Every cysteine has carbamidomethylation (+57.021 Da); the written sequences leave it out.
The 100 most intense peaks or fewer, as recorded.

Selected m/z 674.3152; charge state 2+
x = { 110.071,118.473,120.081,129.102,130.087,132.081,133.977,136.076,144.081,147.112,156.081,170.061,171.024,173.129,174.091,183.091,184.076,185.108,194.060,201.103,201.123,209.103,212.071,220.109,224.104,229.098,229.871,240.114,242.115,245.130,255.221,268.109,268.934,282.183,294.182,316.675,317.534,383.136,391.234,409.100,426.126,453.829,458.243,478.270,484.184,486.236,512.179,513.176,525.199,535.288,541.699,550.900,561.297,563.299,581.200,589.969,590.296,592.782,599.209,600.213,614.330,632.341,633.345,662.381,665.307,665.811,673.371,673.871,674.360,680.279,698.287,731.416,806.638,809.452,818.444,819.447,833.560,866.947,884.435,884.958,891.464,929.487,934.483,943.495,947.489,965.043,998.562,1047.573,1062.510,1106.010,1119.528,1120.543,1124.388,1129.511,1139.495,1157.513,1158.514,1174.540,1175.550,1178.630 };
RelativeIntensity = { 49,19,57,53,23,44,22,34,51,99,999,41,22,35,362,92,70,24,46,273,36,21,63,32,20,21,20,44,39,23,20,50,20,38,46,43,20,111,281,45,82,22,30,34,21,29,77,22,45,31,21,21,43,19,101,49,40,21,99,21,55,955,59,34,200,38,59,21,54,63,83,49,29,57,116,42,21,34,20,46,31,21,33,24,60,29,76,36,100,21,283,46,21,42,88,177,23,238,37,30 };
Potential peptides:
  (ac)-WGDESVPGSPFK (very high)
Formula: C62H86N14O20; Backbone bonds with an ion: 11 of 11; From protein: Filamin-C (FLNC, Q14315); Position in protein: 2710-2721
Identified fragments: 147.112 (y1+), 294.182 (y2+), 391.234 (y3+), 478.270 (y4+), 535.288 (y5+), 632.341 (y6+), 316.675 (y6++), 731.416 (y7+), 818.444 (y8+), 947.489 (y9+), 1062.510 (y10+), 1119.528 (y11+), 229.098 (b1+), 129.102 (y1-H2O+), 130.087 (y1-NH3+), 614.330 (y6-H2O+), 929.487 (y9-H2O+), 268.109 (b2-H2O+), 383.136 (b3-H2O+), 512.179 (b4-H2O+), 599.209 (b5-H2O+), 698.287 (b6-H2O+), 201.103 (a1+), 665.307 (parent-H2O++), 224.104 (internal PGS-H2O), 242.115 (internal PGS), 245.130 (internal PF), 486.236 (internal PGSPF), 120.081 (F immonium), 600.213 (b5-H2O+ isotope), 633.345 (y6+ isotope), 665.811 (parent-H2O++ isotope), 819.447 (y8+ isotope)

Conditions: Biological source: Homo sapiens. Digestion enzyme: trypsin. How were the ions fragmented? By HCD.